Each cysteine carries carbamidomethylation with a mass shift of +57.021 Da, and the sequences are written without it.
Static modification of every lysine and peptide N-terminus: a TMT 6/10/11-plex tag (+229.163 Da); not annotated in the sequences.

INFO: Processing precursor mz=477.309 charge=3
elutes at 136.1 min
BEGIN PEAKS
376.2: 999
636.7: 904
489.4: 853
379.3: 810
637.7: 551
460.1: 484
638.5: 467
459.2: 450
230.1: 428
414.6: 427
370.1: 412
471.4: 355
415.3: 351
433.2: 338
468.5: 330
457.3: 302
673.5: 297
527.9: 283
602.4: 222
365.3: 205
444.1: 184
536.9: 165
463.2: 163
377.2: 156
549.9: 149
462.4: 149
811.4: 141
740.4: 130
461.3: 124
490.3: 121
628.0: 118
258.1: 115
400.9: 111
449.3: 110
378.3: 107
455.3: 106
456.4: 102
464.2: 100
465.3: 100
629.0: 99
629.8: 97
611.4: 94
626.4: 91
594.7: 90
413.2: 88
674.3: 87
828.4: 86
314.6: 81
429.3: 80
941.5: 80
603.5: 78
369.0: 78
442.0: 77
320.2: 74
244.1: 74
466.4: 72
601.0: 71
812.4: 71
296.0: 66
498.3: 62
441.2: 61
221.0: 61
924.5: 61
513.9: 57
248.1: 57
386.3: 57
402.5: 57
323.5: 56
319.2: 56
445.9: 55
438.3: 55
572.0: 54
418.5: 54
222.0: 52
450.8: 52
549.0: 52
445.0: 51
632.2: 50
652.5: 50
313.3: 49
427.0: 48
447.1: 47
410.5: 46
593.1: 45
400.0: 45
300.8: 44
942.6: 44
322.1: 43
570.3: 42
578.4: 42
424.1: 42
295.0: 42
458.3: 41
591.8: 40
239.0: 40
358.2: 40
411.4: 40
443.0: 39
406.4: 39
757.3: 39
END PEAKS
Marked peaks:
376.2  y1
489.4  y2
602.4  y3
673.5  y4
386.3  b1
258.1  b2^2+
314.6  b3^2+
757.3  b4
379.3  b4^2+
828.4  b5
414.6  b5^2+
941.5  b6
527.9  b7^2+
611.4  b3-NH3
462.4  b6-H2O^2+
377.2  y1 iso1
490.3  y2 iso1
603.5  y3 iso1
674.3  y4 iso1
942.6  b6 iso1
Proposed peptide: RELEALLK
Assignment confidence: 90%
Alternative assignments: none in contention
PTMs: only the fixed ones; Calculated mass: 1428.9070 Da; Matched intensity: 33%; Bonds covered: 7 of 7; Observed mass: 1428.905 Da; Residues whose order the peaks leave open: none

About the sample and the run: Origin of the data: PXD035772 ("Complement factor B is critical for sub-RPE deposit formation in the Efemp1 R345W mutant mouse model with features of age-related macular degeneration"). The sample is from Mus musculus. The study tests whether alternative complement pathway factor B (Cfb) is needed for sub-RPE deposit formation in Efemp1 R345W knock-in mice, a model with features of age-related macular degeneration. Eye proteomes from aged mice of different genotypes were compared by TMT11 multiplexed quantitative proteomics. All runs are fractions of one pooled labelled sample. The proteins underwent trypsin digestion. For these measurements the instrument was Orbitrap Fusion Lumos and fragmentation was done by CID. Expect fragment mass errors of up to 0.5 m/z.